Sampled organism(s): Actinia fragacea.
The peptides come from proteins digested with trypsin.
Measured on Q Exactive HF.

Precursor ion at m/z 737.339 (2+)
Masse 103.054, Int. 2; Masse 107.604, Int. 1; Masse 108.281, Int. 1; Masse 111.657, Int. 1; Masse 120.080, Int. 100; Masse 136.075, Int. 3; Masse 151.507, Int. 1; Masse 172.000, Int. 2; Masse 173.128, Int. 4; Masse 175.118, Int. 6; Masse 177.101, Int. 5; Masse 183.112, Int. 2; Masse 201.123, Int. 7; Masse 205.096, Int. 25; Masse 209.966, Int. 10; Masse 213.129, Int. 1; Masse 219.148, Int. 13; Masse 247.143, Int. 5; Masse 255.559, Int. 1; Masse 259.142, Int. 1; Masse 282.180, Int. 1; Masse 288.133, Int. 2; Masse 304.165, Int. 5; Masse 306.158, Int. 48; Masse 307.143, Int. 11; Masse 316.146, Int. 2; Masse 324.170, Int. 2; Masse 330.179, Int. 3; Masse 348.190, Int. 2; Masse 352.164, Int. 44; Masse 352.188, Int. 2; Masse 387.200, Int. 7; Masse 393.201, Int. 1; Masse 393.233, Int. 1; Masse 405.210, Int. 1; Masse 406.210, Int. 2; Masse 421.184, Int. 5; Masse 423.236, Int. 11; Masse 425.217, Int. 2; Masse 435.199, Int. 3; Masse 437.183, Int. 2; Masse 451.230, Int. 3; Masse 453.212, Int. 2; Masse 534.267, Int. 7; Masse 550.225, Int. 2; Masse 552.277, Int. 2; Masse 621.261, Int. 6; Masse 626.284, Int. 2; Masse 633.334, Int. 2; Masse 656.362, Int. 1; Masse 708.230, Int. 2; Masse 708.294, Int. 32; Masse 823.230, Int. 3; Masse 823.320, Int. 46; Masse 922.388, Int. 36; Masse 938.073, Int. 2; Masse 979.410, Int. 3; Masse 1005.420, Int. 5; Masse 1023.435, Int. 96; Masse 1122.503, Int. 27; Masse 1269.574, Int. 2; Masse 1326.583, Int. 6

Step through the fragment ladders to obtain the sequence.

With a charge of 2+, the precursor at m/z 737.339 amounts to 1472.663 Da as a neutral molecule.

From a start of water plus a proton (19.018), the y ions read from the C-terminal end:
y1 175.118: +156.100 = R
y2 306.158: +131.040 = M
y3 421.184: +115.026 = D
y4 550.225: +129.041 = E
y5 621.261: +71.036 = A
y6 708.294: +87.033 = S
y7 823.320: +115.026 = D
y8 922.388: +99.068 = V
y9 1023.435: +101.047 = T
y10 1122.503: +99.068 = V
y11 1269.574: +147.071 = F
y12 1326.583: +57.009 = G
Difference between MH+ and the last y ion: 147.09 = F

b series, read from the N-terminus, beginning at a proton (1.007):
b2 205.096: +204.089 = a gap that could be F + G
b3 352.164: +147.068 = F
b4 451.230: +99.066 = V
b5 552.277: +101.047 = T

The matching peptide is FGFVTVDSAEDMR; 1472.661 Da is its calculated mass.

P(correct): 99%
Peaks accounted for:
120.08: F immonium
173.13: int VT-28
175.12: y1
177.10: a2
183.11: int VT-18
201.12: int VT
205.10: b2
219.15: int FV-28
247.14: int FV
304.17: int GFV
306.16: y2
316.15: int TVD
324.17: a3
330.18: int FVT-18
348.19: int FVT
352.16: b3
405.21: int GFVT
421.18: y3
423.24: a4
451.23: b4
534.27: b5-18
550.23: y4
552.28: b5
621.26: y5
626.28: y11-18^2
633.33: b6-18
708.29: y6
823.32: y7
922.39: y8
1005.42: y9-18
1023.44: y9
1122.50: y10
1269.57: y11
1326.58: y12